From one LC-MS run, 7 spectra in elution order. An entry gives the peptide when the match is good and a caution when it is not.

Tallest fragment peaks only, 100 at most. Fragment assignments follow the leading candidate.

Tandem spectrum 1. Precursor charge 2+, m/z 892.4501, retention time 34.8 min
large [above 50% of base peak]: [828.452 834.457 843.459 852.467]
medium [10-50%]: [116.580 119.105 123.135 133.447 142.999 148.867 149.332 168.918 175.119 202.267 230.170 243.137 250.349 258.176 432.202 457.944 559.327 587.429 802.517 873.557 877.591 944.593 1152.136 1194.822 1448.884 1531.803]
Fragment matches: 175.119: y_1 +R; 432.202: y_3 +PC[Carbamidomethyl]; 587.429: b_1 +[TMT6plex]-K[TMT6plex]; 802.517: b_3 +SQ; 873.557: b_4 +A; 944.593: b_5 +A; 843.459: p-H3PO4 2+; 230.170: tag ion
Best hit: [TMT6plex]-K[TMT6plex]SQAAPGSS[Phospho]PC[Carbamidomethyl]R (high, 90%); or [TMT6plex]-K[TMT6plex]SQAAPGS[Phospho]SPC[Carbamidomethyl]R (very low, 10%)
The doubt is over which residue is modified.
Chemical formula: C65[13C]8H125N20[15N]2O25PS

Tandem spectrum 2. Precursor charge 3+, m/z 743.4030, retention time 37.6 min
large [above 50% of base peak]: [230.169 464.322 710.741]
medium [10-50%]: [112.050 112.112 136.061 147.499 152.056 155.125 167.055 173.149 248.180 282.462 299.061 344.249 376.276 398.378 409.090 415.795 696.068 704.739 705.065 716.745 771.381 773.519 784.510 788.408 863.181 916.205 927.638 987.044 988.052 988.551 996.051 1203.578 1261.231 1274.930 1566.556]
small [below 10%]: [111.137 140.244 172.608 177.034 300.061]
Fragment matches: 376.276: y_1 +K[TMT6plex]; 415.795: y_3 2+ +PK[TMT6plex]; 927.638: y_4 +P; 464.322: y_4 2+; 788.408: b_5; 771.381: b_5-NH3; 1203.578: b_10-H3PO4; 710.741: p-H3PO4 3+; 230.169: tag ion
Best hit: [TMT6plex]-RASEDTTSGS[Phospho]PPK[TMT6plex]K[TMT6plex] (low, 55%); or [TMT6plex]-RASEDT[Phospho]TSGSPPK[TMT6plex]K[TMT6plex] (very low, 15%); or [TMT6plex]-RASEDTT[Phospho]SGSPPK[TMT6plex]K[TMT6plex] (very low, 10%); or [TMT6plex]-RASEDTTS[Phospho]GSPPK[TMT6plex]K[TMT6plex] (very low, 10%)
The doubt is over which residue is modified.

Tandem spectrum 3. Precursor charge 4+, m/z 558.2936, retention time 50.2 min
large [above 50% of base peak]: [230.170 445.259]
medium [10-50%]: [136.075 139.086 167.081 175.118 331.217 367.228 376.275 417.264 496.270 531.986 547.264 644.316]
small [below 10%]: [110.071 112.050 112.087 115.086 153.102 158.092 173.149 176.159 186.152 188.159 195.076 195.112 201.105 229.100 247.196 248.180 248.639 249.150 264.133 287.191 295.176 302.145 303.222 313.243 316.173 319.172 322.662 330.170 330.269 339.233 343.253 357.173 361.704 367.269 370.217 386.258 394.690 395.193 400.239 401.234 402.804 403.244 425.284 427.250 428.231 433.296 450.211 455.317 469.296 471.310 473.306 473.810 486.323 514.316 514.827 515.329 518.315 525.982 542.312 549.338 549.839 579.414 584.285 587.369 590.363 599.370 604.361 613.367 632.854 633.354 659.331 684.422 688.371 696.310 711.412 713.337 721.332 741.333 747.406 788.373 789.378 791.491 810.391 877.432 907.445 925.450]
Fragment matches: 175.118: y_1 +R; 319.172: y_3 +SG; 450.211: y_4 +M; 547.264: y_5 +P; 644.316: y_6 +P; 322.662: y_6 2+; 331.217: b_1 +[TMT6plex]-T; 445.259: b_2 +N; 542.312: b_3 +P; 613.367: b_7 2+; 158.092: y_1-NH3; 302.145: y_3-NH3; 713.337: y_7-H3PO4; 357.173: y_7-H3PO4 2+; 810.391: y_8-H3PO4; 907.445: y_9-H3PO4; 632.854: y_10-H3PO4 2+; 747.406: y_12-H3PO4 2+; 427.250: b_2-H2O; 428.231: b_2-NH3; 604.361: b_7-H2O 2+; 303.222: a_1; 417.264: a_2; 514.316: a_3; 587.369: int TQK[TMT6plex]; 684.422: int PTQK[TMT6plex]; 112.087: imm R-NH3; 230.170: tag ion; 633.354: y_10-H3PO4 2+ isotope
Best hit: [TMT6plex]-TNPPTQK[TMT6plex]PPS[Phospho]PPMSGR (very high, 99%)
Chemical formula: C88[13C]8H159N24[15N]2O30PS

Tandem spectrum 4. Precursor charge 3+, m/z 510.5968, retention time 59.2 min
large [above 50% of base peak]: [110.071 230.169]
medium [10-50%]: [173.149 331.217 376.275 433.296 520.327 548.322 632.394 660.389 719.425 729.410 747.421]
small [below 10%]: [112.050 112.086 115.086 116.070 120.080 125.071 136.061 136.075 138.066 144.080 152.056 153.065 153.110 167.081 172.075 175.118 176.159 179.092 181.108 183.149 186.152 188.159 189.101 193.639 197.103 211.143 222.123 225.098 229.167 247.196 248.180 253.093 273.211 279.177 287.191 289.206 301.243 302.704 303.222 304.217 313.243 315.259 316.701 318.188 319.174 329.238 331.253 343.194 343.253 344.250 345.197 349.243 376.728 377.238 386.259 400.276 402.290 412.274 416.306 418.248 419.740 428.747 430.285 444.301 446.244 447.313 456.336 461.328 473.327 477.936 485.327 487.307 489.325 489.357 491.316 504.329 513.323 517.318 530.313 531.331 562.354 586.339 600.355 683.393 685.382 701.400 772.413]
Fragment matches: 376.275: y_1 +K[TMT6plex]; 433.296: y_2 +G; 548.322: y_3 +D; 685.382: y_4 +H; 343.194: y_4 2+; 772.413: y_5 +S; 331.217: b_1 +[TMT6plex]-T; 444.301: b_2 +L; 530.313: y_3-H2O; 513.323: b_3-H3PO4; 660.389: b_4-H3PO4; 747.421: b_5-H3PO4; 303.222: a_1; 416.306: a_2; 477.936: p-H3PO4 3+; 197.103: int SH-CO; 225.098: int SH; 253.093: int HD; 110.071: imm H; 120.080: imm F; 230.169: tag ion
Best hit: [TMT6plex]-TLS[Phospho]FSHDGK[TMT6plex] (moderate, 70%); or [TMT6plex]-TLSFS[Phospho]HDGK[TMT6plex] (very low, 30%)
The doubt is over which residue is modified.

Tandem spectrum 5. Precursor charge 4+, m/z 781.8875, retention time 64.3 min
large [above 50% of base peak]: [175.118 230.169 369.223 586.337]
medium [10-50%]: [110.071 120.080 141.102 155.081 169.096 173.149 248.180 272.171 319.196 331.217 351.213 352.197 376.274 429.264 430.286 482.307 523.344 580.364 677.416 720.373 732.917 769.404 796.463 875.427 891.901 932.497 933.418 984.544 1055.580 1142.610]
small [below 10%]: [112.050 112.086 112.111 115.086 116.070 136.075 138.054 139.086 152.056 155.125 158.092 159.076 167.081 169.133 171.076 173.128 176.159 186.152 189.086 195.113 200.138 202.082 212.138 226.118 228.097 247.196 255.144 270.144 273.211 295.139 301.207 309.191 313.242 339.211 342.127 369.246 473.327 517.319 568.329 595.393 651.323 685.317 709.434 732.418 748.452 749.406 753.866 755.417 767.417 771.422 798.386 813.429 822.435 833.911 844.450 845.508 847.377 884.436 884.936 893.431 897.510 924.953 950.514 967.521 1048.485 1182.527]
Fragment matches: 175.118: y_1 +R; 272.171: y_2 +P; 369.223: y_3 +P; 482.307: y_4 +I; 595.393: y_5 +I; 709.434: y_6 +N; 796.463: y_7 +S; 897.510: y_8 +T; 984.544: y_9 +S; 1055.580: y_10 +A; 1142.610: y_11 +S; 331.217: b_1 +[TMT6plex]-T; 430.286: b_2 +V; 517.319: b_3 +S; 891.901: b_15 2+; 158.092: y_1-NH3; 255.144: y_2-NH3; 351.213: y_3-H2O; 352.197: y_3-NH3; 967.521: y_9-NH3; 932.497: y_19-H2O 2+; 586.337: b_4-H3PO4; 1048.485: b_8-H3PO4; 651.323: b_10-H3PO4 2+; 847.377: b_14-H2O 2+; 893.431: b_16-H3PO4 2+; 933.418: b_16-H2O 2+; 112.086: imm R-NH3; 230.169: tag ion
Best hit: [TMT6plex]-TVSS[Phospho]PPTS[Phospho]PRPGSAATVSASTSNIIPPR (moderate, 75%); or [TMT6plex]-TVSS[Phospho]PPT[Phospho]SPRPGSAATVSASTSNIIPPR (very low, 15%)
The doubt is over which residue is modified.

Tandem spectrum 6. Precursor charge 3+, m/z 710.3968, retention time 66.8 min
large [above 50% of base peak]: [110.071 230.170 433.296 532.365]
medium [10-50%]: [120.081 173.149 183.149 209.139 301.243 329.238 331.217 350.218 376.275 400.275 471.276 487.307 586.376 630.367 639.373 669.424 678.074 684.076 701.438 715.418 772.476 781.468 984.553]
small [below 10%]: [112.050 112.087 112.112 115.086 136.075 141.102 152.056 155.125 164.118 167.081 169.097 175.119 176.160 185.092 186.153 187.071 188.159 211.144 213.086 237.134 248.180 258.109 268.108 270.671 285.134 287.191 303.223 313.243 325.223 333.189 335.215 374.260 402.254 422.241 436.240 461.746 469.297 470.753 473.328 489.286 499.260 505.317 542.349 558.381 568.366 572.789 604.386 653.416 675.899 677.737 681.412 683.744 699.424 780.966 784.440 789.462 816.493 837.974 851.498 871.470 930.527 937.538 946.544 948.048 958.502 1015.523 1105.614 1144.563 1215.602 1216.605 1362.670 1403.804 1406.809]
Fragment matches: 376.275: y_1 +K[TMT6plex]; 505.317: y_2 +E; 604.386: y_3 +V; 701.438: y_4 +P; 772.476: y_5 +A; 984.553: y_7 +PD; 675.899: y_10 2+ +PLR; 780.966: y_12 2+ +PL; 331.217: b_1 +[TMT6plex]-T; 402.254: b_2 +A; 487.307: y_2-H2O; 586.376: y_3-H2O; 471.276: b_3-H3PO4; 681.412: b_5-H3PO4; 630.367: b_10-H3PO4 2+; 303.223: a_1; 374.260: a_2; 677.737: p-H3PO4 3+; 112.087: imm R-NH3; 230.170: tag ion; 781.468: y_12 2+ isotope
Best hit: [TMT6plex]-TAS[Phospho]PLPLRPDAPVEK[TMT6plex] (very high, 99%)
Chemical formula: C87[13C]8H160N21[15N]2O29P

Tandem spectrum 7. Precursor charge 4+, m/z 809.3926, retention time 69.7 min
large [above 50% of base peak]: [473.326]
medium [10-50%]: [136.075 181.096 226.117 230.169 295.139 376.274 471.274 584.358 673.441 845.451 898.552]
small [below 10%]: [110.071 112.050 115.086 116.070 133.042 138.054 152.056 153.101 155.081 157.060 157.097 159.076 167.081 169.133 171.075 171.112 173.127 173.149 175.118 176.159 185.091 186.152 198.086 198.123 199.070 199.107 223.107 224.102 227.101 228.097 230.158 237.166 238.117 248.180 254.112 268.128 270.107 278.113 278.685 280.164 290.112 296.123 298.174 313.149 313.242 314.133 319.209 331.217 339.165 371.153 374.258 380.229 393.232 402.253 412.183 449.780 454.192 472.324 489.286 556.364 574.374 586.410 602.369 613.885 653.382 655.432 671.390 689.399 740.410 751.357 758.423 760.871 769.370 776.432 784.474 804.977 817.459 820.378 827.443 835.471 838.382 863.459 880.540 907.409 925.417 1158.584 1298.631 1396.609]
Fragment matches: 376.274: y_1 +K[TMT6plex]; 473.326: y_2 +P; 237.166: y_2 2+; 586.410: y_3 +L; 673.441: y_4 +S; 898.552: y_6 +PQ; 449.780: y_6 2+; 331.217: b_1 +[TMT6plex]-T; 402.253: b_2 +A; 489.286: b_3 +S; 602.369: b_4 +I; 689.399: b_5 +S; 776.432: b_6 +S; 655.432: y_4-H2O; 784.474: y_5-NH3; 880.540: y_6-H2O; 471.274: b_3-H2O; 584.358: b_4-H2O; 671.390: b_5-H2O; 758.423: b_6-H2O; 845.451: b_7-H3PO4; 925.417: b_7-H2O; 1158.584: b_10-H3PO4; 1396.609: b_12-H2O; 374.258: a_2; 574.374: a_4; 157.097: int VG; 159.076: int AS; 167.081: int PS-H2O; 171.112: int TP-CO; 181.096: int TP-H2O; 185.091: int PS; 198.123: int PQ-CO; 199.107: int TP; 226.117: int PQ; 280.164: int PTV-H2O; 295.139: int PQS-H2O; 296.123: int PSE-H2O; 298.174: int PTV; 313.149: int PQS; 314.133: int PSE; 371.153: int PSEG; 133.042: imm C(cam); 136.075: imm Y; 230.169: tag ion
Best hit: [TMT6plex]-TASISSS[Phospho]PSEGTPTVGSYGC[Carbamidomethyl]TPQSLPK[TMT6plex] (low, 40%); or [TMT6plex]-TASISSSPSEGT[Phospho]PTVGSYGC[Carbamidomethyl]TPQSLPK[TMT6plex] (very low, 25%); or [TMT6plex]-TASISSSPS[Phospho]EGTPTVGSYGC[Carbamidomethyl]TPQSLPK[TMT6plex] (very low, 15%); or [TMT6plex]-TASISSSPSEGTPTVGSYGC[Carbamidomethyl]T[Phospho]PQSLPK[TMT6plex] (very low, 5%)
The doubt is over which residue is modified.

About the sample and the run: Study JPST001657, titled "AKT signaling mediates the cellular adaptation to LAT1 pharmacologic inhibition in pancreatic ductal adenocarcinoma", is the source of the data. The sample was obtained from Homo sapiens. The study asks how pancreatic cancer cells adapt to pharmacologic inhibition of the amino acid transporter LAT1. MIA PaCa-2 cells were treated with the LAT1 inhibitor JPH203, and a second experiment combined it with the AKT inhibitor MK-2206. Each experiment is one TMT-multiplexed set: the phosphoproteomics set was enriched by IMAC and run as several fractions, and the combination set was run as two runs. The protease used was trypsin. Instrument of acquisition: Q Exactive.